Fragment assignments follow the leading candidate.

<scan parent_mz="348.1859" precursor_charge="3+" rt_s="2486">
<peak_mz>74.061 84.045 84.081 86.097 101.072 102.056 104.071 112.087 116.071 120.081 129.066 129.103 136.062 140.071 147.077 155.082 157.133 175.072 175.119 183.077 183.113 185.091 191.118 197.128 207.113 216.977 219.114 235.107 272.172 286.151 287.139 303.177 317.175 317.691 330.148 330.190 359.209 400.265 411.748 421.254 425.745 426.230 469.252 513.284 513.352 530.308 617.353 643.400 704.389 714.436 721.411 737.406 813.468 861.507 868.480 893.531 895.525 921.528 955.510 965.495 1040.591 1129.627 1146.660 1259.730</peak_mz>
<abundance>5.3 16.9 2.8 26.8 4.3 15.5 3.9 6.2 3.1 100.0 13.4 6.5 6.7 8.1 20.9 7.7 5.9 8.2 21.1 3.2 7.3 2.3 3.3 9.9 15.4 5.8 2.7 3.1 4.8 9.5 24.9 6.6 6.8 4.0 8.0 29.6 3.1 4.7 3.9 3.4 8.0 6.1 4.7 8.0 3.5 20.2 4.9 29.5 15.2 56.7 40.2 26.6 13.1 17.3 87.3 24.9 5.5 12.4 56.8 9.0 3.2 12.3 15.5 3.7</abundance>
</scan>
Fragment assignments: immonium R-17 at 112.087 | immonium F at 120.081 | a2 at 147.077 | b2 at 175.072 | y1 at 175.119 | internal SF-28 at 207.113 | internal SF at 235.107 | y5^2 at 317.691 | y3 at 421.254 | y7-18^2 at 425.745 | y7-17^2 at 426.230 | y8-18^2 at 469.252 | y5-17 at 617.353 | y6-17 at 704.389 | y6 at 721.411 | y7 at 868.480 | y8 at 955.510
Leading candidate: SSFSGRVFR (confident, 99%)
Chemical formula: C46H71N15O13
Precursor mass error: +0.3 ppm
Backbone bonds with an ion: 6 of 8
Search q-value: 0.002
Species: Homo sapiens
Neutral mass: 1041.536 Da

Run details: Derived from Homo sapiens. The sample: extract: MHC class I immunoprecipitated peptides. Data were acquired on peptides that had not been treated with a protease. Instrument = orbitrap.